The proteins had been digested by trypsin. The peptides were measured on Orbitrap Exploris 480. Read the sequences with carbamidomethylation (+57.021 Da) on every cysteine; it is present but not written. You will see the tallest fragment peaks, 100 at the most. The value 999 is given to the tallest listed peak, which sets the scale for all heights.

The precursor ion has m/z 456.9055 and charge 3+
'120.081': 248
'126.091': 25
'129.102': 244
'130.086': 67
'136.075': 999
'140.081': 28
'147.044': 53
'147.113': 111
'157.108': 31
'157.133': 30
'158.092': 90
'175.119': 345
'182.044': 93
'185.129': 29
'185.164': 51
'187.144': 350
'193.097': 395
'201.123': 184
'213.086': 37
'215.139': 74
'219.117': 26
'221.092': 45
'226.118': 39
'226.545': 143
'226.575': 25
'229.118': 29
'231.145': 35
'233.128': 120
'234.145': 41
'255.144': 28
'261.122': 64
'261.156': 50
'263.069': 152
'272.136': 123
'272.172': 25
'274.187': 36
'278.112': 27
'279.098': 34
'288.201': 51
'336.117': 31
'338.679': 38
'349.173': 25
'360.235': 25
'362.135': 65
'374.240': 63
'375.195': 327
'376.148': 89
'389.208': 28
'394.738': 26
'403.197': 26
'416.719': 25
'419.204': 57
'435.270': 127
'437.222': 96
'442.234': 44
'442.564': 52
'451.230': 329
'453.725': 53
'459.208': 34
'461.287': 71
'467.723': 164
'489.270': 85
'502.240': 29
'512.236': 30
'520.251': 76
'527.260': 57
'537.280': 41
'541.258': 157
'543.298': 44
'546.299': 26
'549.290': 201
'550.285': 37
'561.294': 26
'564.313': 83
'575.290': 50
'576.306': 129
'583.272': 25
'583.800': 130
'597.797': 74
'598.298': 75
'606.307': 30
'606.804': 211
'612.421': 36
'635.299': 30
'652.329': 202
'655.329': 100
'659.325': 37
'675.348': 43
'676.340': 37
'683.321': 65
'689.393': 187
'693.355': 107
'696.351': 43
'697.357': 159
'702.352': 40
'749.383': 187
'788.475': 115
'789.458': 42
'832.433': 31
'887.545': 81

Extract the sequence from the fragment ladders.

From precursor m/z 456.9055 and charge 3+, the neutral mass comes to 1367.695 Da.

y series, read from the C-terminus, starting from water plus a proton (19.018):
y1 175.119: +156.101 = R
y2 288.201: +113.082 = L/I
y3 435.270: +147.069 = F
y4 564.313: +129.043 = E
y5 693.355: +129.042 = E
Delta mass, final y ion to intact peptide (MH+): 675.35 = a stretch that the mass alone does not identify

b ladder, read from the N-terminal end, beginning with a proton (1.007):
b2 272.136: +271.129 = maybe D + R; order not shown
b3 419.204: +147.068 = F
b4 520.251: +101.047 = T

The complement of y 693.355 lies 156.10 from b 520.251: R

Reading, N- to C-terminus: <271.129>FTREEFLR (unresolved stretches are given as masses). Read L as L or I.

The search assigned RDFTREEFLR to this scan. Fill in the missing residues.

271.129 = RD (calculated 271.128)
Whole peptide: calculated 1367.695 Da, measured 1367.695.

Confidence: very high
Fragment ions: 175.119 [y1]; 288.201 [y2]; 435.270 [y3]; 564.313 [y4]; 693.355 [y5]; 549.290 [y8++]; 606.804 [y9++]; 272.136 [b2]; 419.204 [b3]; 520.251 [b4]; 338.679 [b5++]; 403.197 [b6++]; 467.723 [b7++]; 541.258 [b8++]; 597.797 [b9++]; 157.108 [y1-H2O]; 158.092 [y1-NH3]; 546.299 [y4-H2O]; 675.348 [y5-H2O]; 832.433 [y6-NH3]; 416.719 [y6-NH3++]; 502.240 [b4-H2O]; 659.325 [b5-NH3]; 459.208 [b7-NH3++]; 451.230 [prec-NH3+++]; 120.081 [immonium F]; 598.298 [b9++ M+1]
Probably co-isolated: TILAYDSK (2+), giving 147.113 [y1]; 215.139 [b2]; 234.145 [y2]; 349.173 [y3]; 512.236 [y4]; 583.272 [y5]; 696.351 [y6]